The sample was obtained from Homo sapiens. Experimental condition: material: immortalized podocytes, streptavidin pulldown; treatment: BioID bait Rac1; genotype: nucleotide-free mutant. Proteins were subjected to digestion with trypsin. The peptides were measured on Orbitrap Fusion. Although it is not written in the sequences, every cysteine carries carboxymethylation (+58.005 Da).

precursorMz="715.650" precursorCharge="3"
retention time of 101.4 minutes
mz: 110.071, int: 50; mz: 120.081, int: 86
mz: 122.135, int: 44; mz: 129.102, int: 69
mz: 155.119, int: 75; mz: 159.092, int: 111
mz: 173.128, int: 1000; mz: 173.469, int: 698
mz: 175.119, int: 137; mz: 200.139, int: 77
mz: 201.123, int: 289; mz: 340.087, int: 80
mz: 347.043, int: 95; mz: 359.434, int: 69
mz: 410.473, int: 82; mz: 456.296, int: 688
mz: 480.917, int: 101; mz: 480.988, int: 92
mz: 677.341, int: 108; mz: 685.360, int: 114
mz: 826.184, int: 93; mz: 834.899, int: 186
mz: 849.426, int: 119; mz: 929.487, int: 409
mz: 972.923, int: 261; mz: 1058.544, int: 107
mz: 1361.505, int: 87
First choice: TVCDWETGHEPFNDPALR
Match confidence: strong, 90%
Also possible: none close
Molecular formula: C93H133N25O32S
Monoisotopic mass: 2143.9269 Da
Bonds covered: 8 of 17
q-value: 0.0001
Neutral mass: 2143.928 Da
Order not shown by the fragments: T1-V2, C3-D4, W5-E6, T7-H9, P11-F12, N13-D14, P15-L17
Fragment ions:
- imm. H, 110.071
- imm. F, 120.081
- imm. W, 159.092
- a2, 173.128
- y1, 175.119
- b2, 201.123
- y4, 456.296
- y12(2+), 677.341
- y6, 685.360
- y14(2+), 834.899
- y8, 929.487
- y16(2+), 972.923
- y9, 1058.544